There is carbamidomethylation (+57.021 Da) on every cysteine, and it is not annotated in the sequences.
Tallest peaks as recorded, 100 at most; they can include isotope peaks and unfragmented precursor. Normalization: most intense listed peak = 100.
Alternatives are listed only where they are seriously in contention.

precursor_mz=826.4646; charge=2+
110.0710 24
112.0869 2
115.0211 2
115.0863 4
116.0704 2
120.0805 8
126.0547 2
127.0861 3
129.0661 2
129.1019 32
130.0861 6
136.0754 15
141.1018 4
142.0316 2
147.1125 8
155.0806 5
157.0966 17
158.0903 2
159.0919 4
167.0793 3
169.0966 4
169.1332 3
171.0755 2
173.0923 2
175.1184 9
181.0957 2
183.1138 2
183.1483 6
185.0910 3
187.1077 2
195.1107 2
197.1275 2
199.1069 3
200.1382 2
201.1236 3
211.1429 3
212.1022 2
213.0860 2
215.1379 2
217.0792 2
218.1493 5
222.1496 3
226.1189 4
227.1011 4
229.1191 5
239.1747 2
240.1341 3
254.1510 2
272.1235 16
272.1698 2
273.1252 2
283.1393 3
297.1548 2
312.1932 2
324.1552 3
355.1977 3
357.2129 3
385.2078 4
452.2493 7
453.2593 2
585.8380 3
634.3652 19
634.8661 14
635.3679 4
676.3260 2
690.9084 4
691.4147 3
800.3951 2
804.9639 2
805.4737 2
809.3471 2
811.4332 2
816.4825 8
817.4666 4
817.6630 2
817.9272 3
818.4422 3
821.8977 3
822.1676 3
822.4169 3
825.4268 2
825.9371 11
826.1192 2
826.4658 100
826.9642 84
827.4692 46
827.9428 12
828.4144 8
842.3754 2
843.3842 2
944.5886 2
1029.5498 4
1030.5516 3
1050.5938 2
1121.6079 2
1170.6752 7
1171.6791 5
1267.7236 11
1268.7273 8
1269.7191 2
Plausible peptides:
1) [Carbamyl]-LDLPPEKPLTSSLAK (prob. 85%)
PTMs: carbamylation on the N-terminus
Molecular formula: C74H126N18O24
Calculated mass: 1650.9192 Da
Precursor mass error: -2.8 ppm
Species: Homo sapiens
Measured neutral mass: 1650.915 Da
Residues the ladder does not order: P5-K7, P8-L13
Matched peaks: 826.4658 precursor(2+), 826.9642 precursor(2+) iso1, 827.4692 precursor(2+) iso2, 129.1019 a1, 634.3652 y12(2+), 157.0966 b1, 272.1235 b2, 634.8661 y12(2+) iso1, 1267.7236 y12, 147.1125 y1, 816.4825 y8, 1268.7273 y12 iso1, 1170.6752 y11, 452.2493 int PPEK, 130.0861 y1-17, 1171.6791 y11 iso1, 218.1493 y2, 635.3679 y12(2+) iso2, 1029.5498 b9-17, 385.2078 b3, 690.9084 y13(2+), 817.4666 precursor-18(2+), 355.1977 int PEK, 201.1236 y2-17, 691.4147 y13(2+) iso1, 357.2129 a3, 818.4422 b7-18, 585.8380 y11(2+), 324.1552 int PPE, 1030.5516 b9-17 iso1, 273.1252 b2 iso1, 312.1932 int PLT, 200.1382 y2-18

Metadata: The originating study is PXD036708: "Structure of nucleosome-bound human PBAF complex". organism=Homo sapiens. Experimental condition: strain: Expi293F; material: purified recombinant PBAF complex bound to acetylated nucleosome; treatment: DSS cross-linking with ADP-BeF3. Proteolytic enzyme: trypsin. Acquired on Q Exactive with HCD.